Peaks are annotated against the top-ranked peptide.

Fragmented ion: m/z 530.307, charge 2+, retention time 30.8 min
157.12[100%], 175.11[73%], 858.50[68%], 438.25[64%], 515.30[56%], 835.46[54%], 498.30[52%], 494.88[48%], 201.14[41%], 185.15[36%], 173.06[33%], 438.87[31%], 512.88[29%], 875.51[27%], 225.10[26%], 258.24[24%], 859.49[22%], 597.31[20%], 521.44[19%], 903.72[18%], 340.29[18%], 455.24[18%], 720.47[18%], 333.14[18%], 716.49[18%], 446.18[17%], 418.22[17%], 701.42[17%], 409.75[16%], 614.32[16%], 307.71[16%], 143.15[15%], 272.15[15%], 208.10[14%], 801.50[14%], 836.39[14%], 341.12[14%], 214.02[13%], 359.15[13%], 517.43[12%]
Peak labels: a2 or y1-18 = 157.12; y1 = 175.11; b2 = 185.15; a3 = 214.02; y5^2 = 307.71; y7^2 = 409.75; y3 = 418.22; y8^2 = 438.25; b5 = 446.18; y9^2 = 494.88; y4 = 515.30; precursor-18^2 = 521.44; y5-17 = 597.31; y5 = 614.32; a8 = 701.42; y7-17 = 801.50; y8 = 875.51
Top hit: ALGGFVPSRR, high
PTMs: none | Elemental formula: C47H78N16O12 | Calculated mass: 1058.5985 Da | Share of listed intensity explained: 49% | Bond coverage: 7 of 9 | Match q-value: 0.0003 | Organism: Mycolicibacterium smegmatis | Stretches of unproven order: G4-F5, S8-R9

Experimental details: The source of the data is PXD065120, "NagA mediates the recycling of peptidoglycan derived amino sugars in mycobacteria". The sample was taken from Mycolicibacterium smegmatis. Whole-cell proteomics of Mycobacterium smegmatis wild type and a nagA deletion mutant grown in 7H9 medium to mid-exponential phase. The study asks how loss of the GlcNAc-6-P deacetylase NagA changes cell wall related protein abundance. Conditions of this sample: material: whole cells; medium: Middlebrook 7H9; time: mid-exponential phase (OD600 0.8); genotype: nagA deletion mutant. Digestion: trypsin. Instrument used: Orbitrap Fusion. The fragment scans are low resolution (about ±0.5 m/z).